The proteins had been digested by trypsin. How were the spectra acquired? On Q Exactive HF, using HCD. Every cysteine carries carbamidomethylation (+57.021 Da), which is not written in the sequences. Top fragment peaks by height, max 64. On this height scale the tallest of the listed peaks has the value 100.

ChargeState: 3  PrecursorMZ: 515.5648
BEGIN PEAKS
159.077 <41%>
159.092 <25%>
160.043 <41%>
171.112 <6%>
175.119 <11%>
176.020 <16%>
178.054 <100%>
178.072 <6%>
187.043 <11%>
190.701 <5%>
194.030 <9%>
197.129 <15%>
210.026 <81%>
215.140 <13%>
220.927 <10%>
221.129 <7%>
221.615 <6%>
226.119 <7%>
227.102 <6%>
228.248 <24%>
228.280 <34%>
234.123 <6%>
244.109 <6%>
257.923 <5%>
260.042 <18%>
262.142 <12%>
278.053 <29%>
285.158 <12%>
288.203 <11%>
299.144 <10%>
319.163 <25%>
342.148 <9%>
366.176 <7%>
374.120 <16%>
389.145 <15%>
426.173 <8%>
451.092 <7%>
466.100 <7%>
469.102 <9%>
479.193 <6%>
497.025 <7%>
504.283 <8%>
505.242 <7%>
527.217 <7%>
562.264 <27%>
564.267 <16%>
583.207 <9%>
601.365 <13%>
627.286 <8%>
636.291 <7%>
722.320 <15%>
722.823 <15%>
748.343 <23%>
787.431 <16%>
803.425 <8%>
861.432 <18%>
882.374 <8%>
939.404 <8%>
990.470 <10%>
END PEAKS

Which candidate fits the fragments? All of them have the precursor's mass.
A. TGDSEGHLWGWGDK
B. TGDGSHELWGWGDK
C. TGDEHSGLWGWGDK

Option B. The b and y ions that match come to 9 for A, 11 for B and 9 for C.

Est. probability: 99%
Fragment assignments: 159.077 [b2], 159.092 [immonium W], 262.142 [y2], 319.163 [y3], 505.242 [y4], 562.264 [y5], 564.267 [y9++], 627.286 [y11-H2O++], 636.291 [y11++], 722.320 [y13++], 722.823 [y13++ isotope], 748.343 [y6], 861.432 [y7], 990.470 [y8]